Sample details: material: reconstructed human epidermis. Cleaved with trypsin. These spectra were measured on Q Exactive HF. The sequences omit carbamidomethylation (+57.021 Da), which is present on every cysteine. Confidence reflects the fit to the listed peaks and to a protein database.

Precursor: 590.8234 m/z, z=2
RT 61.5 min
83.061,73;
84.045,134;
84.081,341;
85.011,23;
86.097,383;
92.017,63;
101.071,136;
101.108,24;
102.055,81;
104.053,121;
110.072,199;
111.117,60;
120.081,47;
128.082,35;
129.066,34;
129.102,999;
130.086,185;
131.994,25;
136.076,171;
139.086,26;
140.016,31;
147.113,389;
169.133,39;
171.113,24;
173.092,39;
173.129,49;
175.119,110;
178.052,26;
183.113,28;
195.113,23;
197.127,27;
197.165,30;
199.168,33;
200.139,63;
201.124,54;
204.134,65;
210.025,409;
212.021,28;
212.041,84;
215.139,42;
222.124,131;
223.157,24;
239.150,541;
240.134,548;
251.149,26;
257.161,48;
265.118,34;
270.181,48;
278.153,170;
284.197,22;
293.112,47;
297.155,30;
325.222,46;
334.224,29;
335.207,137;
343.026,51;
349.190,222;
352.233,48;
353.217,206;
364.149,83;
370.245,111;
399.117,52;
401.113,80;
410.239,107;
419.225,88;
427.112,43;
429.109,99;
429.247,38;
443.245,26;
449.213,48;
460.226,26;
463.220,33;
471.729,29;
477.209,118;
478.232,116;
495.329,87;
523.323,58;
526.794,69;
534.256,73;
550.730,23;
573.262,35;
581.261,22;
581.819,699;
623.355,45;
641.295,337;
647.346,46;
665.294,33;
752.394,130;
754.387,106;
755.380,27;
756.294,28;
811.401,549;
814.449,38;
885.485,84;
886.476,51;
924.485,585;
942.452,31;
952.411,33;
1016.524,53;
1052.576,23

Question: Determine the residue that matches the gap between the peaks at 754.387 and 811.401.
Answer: The gap comes to 57.014. The residue that fits is glycine (G), residue mass 57.021.

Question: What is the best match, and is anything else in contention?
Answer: QKLGIYEAMK
Posterior probability: 0.99

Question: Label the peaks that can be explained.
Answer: 129.10 [y1-18], 581.82 [precursor-18^2], 924.49 [y8], 811.40 [y7], 240.13 [b2-17], 239.15 [b2-18], 147.11 [y1], 86.10 [imm(L/I)], 84.08 [imm(K-17)], 641.30 [y5], 349.19 [y3], 353.22 [b3-17], 130.09 [y1-17], 136.08 [imm(Y)], 278.15 [y2], 101.07 [a1], 84.05 [imm(E-18)], 104.05 [imm(M)], 478.23 [y4], 370.25 [b3], 410.24 [b4-17], 754.39 [y6], 885.49 [b8-18], 364.15 [internal YEA], 102.06 [imm(E)], 526.79 [y9^2], 523.32 [b5-17], 1016.52 [b9-18], 257.16 [b2], 352.23 [b3-18], 293.11 [internal YE], 814.45 [b7-18], 265.12 [internal YE-28], 463.22 [internal GIYE], 443.25 [b8-18^2], 460.23 [y4-18], 171.11 [internal LG], 101.11 [imm(K)], 1052.58 [y9], 284.20 [internal LGI]

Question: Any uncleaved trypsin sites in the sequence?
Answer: The number of missed sites is 1: after K2.

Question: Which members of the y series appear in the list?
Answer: y1, y2, y3, y4, y5, y6, y7, y8 and y9.